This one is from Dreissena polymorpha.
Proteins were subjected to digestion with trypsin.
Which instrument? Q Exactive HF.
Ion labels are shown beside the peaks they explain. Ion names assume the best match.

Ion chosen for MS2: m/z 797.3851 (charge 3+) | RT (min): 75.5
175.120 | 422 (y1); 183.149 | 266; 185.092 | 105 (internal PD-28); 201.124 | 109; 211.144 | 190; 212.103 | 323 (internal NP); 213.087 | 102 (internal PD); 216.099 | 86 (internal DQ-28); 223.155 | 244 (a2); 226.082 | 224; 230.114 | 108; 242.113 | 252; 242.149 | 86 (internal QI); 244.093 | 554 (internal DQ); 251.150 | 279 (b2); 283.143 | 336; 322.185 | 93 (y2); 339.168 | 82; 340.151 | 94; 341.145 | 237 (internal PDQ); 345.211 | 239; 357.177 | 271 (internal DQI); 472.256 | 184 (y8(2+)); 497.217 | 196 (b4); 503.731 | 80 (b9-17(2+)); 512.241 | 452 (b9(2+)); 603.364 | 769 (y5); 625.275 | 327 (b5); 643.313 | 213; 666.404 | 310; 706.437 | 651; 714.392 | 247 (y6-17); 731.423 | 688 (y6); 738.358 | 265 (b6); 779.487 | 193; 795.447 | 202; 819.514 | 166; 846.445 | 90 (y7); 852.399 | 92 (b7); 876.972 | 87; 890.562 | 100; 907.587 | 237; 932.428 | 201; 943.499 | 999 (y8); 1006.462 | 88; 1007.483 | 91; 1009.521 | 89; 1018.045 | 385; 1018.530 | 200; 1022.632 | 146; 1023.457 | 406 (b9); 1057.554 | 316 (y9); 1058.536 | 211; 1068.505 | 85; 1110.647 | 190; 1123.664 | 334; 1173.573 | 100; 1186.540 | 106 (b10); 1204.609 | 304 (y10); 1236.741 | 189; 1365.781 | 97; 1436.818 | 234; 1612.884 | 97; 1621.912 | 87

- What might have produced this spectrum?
  HIMDQINNGYFNPDQPALFR
Certainty: very high